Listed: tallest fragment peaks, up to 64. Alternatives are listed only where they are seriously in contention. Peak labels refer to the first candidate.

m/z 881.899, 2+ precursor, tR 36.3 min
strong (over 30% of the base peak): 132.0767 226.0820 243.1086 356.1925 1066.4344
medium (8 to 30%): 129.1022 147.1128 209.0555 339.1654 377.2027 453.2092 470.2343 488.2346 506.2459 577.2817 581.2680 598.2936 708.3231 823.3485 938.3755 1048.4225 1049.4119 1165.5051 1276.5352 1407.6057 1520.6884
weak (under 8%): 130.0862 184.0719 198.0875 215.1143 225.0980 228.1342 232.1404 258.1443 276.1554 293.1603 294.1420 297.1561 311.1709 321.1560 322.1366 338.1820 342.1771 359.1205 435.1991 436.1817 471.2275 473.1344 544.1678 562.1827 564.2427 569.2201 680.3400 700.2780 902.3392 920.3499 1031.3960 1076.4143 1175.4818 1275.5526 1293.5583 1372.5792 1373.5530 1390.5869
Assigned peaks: 147.1128 (y1 +K), 276.1554 (y2 +E), 377.2027 (y3 +T), 506.2459 (y4 +E), 577.2817 (y5 +A), 708.3231 (y6 +M), 823.3485 (y7 +D), 938.3755 (y8 +D), 1066.4344 (y9 +Q), 1165.5051 (y10 +V), 1293.5583 (y11 +Q), 1407.6057 (y12 +N), 1520.6884 (y13 +L), 243.1086 (b2 +NQ), 356.1925 (b3 +L), 470.2343 (b4 +N), 598.2936 (b5 +Q), 129.1022 (y1-H2O), 130.0862 (y1-NH3), 258.1443 (y2-H2O), 488.2346 (y4-H2O), 1048.4225 (y9-H2O), 1049.4119 (y9-NH3), 1275.5526 (y11-H2O), 1276.5352 (y11-NH3), 1390.5869 (y12-NH3), 225.0980 (b2-H2O), 226.0820 (b2-NH3), 338.1820 (b3-H2O), 339.1654 (b3-NH3), 453.2092 (b4-NH3), 581.2680 (b5-NH3), 680.3400 (b6-NH3), 215.1143 (a2), 228.1342 (int LN), 342.1771 (int NQV), 359.1205 (int QDD)
Proposed peptides: {"NQLNQVQDDMAETEK": "high"}
Mods: none
Share of listed intensity explained: 78%
Cleavages seen: 13 of 14
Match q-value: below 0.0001
Observed mass: 1761.783 Da
Order taken from the database: N1-Q2

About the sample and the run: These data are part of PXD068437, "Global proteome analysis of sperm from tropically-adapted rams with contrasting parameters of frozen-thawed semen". Organism: Ovis aries. Conditions of this sample: strain: hair sheep. The digesting enzyme was trypsin. The data come from Q Exactive Plus.